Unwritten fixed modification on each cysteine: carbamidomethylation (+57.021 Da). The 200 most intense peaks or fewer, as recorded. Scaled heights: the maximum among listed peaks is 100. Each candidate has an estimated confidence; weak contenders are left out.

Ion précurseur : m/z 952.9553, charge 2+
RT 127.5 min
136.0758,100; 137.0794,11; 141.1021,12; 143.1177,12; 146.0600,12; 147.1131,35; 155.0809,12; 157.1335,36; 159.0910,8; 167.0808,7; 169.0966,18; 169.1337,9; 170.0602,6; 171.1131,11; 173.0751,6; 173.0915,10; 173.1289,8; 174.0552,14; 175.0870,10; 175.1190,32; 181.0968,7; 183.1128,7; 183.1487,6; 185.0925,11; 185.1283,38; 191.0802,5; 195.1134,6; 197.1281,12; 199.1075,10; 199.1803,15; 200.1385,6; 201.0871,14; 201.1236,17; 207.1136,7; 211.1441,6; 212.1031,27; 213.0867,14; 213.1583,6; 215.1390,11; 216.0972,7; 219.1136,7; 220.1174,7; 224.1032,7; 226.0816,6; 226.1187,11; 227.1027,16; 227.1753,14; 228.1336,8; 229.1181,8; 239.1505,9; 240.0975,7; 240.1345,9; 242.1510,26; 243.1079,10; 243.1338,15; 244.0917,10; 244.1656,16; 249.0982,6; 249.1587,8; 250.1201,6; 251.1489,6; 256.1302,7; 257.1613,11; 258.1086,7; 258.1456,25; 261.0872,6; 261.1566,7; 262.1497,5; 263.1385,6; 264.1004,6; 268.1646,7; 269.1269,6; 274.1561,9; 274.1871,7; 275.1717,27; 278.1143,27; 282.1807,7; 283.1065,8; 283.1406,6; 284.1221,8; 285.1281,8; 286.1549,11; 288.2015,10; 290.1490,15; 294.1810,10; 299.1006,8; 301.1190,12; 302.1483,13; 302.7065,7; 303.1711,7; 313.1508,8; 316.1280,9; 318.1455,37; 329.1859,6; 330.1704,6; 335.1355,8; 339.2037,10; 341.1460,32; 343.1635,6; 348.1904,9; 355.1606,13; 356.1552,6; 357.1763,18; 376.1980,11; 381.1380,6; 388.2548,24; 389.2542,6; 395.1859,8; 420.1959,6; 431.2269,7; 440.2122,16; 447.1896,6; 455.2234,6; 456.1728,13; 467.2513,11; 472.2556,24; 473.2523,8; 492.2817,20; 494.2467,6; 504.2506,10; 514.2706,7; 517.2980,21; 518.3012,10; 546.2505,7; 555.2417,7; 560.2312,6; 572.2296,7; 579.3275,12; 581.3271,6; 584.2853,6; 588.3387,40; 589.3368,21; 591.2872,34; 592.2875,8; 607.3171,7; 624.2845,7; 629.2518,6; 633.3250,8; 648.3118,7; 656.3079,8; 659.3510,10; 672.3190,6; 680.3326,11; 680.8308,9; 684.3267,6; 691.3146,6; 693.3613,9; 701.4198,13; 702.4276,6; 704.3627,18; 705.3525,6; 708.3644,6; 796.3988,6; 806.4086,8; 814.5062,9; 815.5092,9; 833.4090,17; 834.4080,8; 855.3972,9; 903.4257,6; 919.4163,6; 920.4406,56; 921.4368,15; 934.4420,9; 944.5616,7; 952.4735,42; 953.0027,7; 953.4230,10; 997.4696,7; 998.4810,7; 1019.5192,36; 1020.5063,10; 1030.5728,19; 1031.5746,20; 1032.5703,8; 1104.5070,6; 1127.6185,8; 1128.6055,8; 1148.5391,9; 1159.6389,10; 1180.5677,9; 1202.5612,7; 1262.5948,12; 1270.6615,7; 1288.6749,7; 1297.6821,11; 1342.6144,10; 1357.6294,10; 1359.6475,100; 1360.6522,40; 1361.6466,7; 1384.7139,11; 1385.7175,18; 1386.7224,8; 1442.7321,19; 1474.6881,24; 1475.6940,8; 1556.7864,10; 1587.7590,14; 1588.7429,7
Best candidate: VW(diox)LDPNEVSEISGANSR
How sure: 0.90
Could also be: none
Mods: dioxidation on W2; Theoretical neutral mass: 1903.8912 Da; Backbone bonds with an ion: 15 of 16; Source protein: Large ribosomal subunit protein eL19 (rpl-19, O02639); Taxon: Caenorhabditis elegans; Precursor neutral mass: 1903.896 Da
Ion assignments: imm(W) at 159.0910 | y1 at 175.1190 | SGA internal at 216.0972 | ISG-18 internal at 240.1345 | GAN internal at 243.1079 | ISG internal at 258.1456 | y2 at 262.1497 | a2 at 290.1490 | b2 at 318.1455 | PNE internal at 341.1460 | NEV internal at 343.1635 | y3 at 376.1980 | b3 at 431.2269 | LDPN internal at 440.2122 | W(diox)LD internal at 447.1896 | DPNE internal at 456.1728 | y5 at 504.2506 | b4 at 546.2505 | y6 at 591.2872 | y6 isotope at 592.2875 | y13^2 at 680.3326 | y13^2 isotope at 680.8308 | y7 at 704.3627 | y8 at 833.4090 | y8 isotope at 834.4080 | y16^2 at 903.4257 | y9 at 920.4406 | y9 isotope at 921.4368 | y10 at 1019.5192 | y11 at 1148.5391 | y12 at 1262.5948 | y13-17 at 1342.6144 | y13 at 1359.6475 | y13 isotope at 1360.6522 | y13 2nd isotope at 1361.6466 | y14 at 1474.6881 | y14 isotope at 1475.6940 | y15 at 1587.7590

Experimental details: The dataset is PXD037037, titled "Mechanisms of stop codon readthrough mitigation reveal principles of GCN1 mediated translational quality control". The study's record names Caenorhabditis elegans and Homo sapiens. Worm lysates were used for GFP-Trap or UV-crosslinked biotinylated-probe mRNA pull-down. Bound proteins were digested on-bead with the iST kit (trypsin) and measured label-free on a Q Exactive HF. The protease here was trypsin. Acquired on Q Exactive HF with HCD.